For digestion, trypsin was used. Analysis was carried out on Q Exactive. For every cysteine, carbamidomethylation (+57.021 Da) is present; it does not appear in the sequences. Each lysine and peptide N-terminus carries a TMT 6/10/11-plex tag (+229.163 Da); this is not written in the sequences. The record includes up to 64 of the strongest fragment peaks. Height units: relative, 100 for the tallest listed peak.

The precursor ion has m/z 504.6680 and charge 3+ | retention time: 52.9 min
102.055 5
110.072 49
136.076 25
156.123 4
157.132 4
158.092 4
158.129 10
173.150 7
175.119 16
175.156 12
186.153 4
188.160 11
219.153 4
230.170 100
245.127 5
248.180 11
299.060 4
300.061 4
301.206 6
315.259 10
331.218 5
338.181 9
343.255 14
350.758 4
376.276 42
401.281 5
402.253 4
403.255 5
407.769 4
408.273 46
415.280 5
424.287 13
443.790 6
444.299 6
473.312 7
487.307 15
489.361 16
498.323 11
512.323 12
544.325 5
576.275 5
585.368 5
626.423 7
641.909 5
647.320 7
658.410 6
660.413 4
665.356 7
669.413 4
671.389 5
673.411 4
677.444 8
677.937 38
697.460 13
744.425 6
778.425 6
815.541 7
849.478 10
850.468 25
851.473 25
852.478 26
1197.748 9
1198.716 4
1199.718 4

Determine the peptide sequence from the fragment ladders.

Precursor neutral mass is 1510.982 Da (m/z 504.6680, charge state 3+).

From the C-terminus, the y series, with water plus one proton (19.018) as its origin:
y1 376.276: +357.258 = K(+229.16)
y2 489.361: +113.085 = L/I
y3 626.423: +137.062 = H
y4 697.460: +71.037 = A
Subtract the last y ion from the whole peptide (MH+): 814.53 = a gap, not read here

Here is the b series, read from the N-terminus and starting from a proton (1.007):
b1 343.255: +342.248 = L/I with the terminal +229.16
b3 815.541: +472.286 = possibly D + K(+229.16)

Reading, N- to C-terminus: L<472.286>AHLK (unresolved stretches are given as masses). L stands for leucine or isoleucine, which have the same mass.

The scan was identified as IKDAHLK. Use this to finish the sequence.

K(+229.16)D accounts for the 472.286 gap (calc. 472.285).
Its calculated mass is 1510.980 Da, and the precursor gives 1510.982.

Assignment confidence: 99%
Identified fragments:
m/z 110.072: immonium H
m/z 230.170: cleaved tag
m/z 315.259: a1
m/z 343.255: b1
m/z 350.758: b2++
m/z 376.276: y1
m/z 408.273: b3++
m/z 443.790: b4++
m/z 489.361: y2
m/z 512.323: b5++
m/z 626.423: y3
m/z 697.460: y4
m/z 815.541: b3